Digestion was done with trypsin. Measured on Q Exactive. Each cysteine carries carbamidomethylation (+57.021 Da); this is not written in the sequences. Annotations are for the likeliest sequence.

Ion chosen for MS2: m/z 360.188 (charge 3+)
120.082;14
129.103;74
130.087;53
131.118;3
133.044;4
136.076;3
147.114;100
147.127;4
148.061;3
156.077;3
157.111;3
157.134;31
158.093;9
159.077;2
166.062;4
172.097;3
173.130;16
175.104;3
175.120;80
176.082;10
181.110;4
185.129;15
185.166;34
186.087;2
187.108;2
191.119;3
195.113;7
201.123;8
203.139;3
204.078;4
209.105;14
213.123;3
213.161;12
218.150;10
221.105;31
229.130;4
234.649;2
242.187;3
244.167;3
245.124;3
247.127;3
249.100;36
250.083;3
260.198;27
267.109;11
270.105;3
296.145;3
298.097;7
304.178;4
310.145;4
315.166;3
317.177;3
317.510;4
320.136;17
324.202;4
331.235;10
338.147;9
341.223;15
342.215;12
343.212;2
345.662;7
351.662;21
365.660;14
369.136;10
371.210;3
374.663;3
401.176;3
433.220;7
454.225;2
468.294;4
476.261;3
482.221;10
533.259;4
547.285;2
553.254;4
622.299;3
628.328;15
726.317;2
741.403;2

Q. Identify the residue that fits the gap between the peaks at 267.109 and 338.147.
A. They sit 71.038 apart, and that matches alanine (A) (residue mass 71.037).

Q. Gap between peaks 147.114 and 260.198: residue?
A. The interval measures 113.084 and matches leucine or isoleucine (L/I), residue mass 113.084.

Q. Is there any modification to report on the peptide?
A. Modifications to report: none.

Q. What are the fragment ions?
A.
ion	m/z
y1-H2O	129.10
y1-NH3	130.09
C(cam) immonium	133.04
y1	147.11
y4²⁺	234.65
y2-H2O	242.19
b2-H2O	249.10
y2	260.20
b2	267.11
a3	310.15
b3-H2O	320.14
y3	331.24
b3	338.15
b6-H2O²⁺	365.66
int(CHA)	369.14
y6²⁺	371.21
b6²⁺	374.66
b7-H2O²⁺	401.18
b4-H2O	433.22
y4	468.29
int(HALC)	482.22
y5	628.33
y6	741.40

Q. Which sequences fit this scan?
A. EHALCHALK
Estimated probability: 99%
Other contenders: -

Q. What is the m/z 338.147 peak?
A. Identity of m/z 338.147: b3 - the first 3 residues (EHA), charge 1+.

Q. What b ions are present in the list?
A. b2, b3 and b6.

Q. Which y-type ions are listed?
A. y1, y2, y3, y4, y5 and y6.